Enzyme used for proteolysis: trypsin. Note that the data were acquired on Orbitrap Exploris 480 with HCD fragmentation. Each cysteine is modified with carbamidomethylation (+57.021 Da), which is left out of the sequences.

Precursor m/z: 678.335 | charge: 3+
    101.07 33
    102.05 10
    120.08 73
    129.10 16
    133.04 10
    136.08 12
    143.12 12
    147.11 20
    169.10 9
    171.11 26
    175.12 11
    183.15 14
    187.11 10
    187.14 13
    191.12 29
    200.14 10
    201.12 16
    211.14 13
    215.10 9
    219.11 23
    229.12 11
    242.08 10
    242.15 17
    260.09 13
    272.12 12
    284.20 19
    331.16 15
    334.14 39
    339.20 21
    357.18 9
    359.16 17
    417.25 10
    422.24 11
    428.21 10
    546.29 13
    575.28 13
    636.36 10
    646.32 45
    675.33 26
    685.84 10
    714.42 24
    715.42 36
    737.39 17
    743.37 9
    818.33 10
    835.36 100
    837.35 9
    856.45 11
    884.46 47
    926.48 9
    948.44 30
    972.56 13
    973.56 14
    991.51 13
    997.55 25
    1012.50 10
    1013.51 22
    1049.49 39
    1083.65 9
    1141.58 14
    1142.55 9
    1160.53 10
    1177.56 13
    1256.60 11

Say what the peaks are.
101.07  Imm-Q
102.05  Imm-E
120.08  Imm-F
129.10  y1-H2O
133.04  Imm-C(cam)
147.11  y1
169.10  internal AP
183.15  internal PL-CO
191.12  a2
201.12  internal DL-CO
211.14  internal PL
219.11  b2
229.12  internal DL
242.15  internal LQ
334.14  b3
339.20  internal PLQ
357.18  internal DLQ
417.25  y4
428.21  internal ADLQ
546.29  y5
575.28  b5
646.32  b6
675.33  y6
685.84  y12-NH3++
743.37  b7
818.33  y7-NH3
835.36  y7
856.45  b8
948.44  y8
1049.49  y9
1160.53  y10-NH3
1177.56  y10

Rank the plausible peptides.
1. FADLQAPLQTLCEENGVK - 99%
Probably co-isolated: GSDVIFTSINFR, charge 2, m/z 678.35; its peaks: y1 175.12, b3 260.09, b4 359.16, y6 737.39, y7 884.46, y8 997.55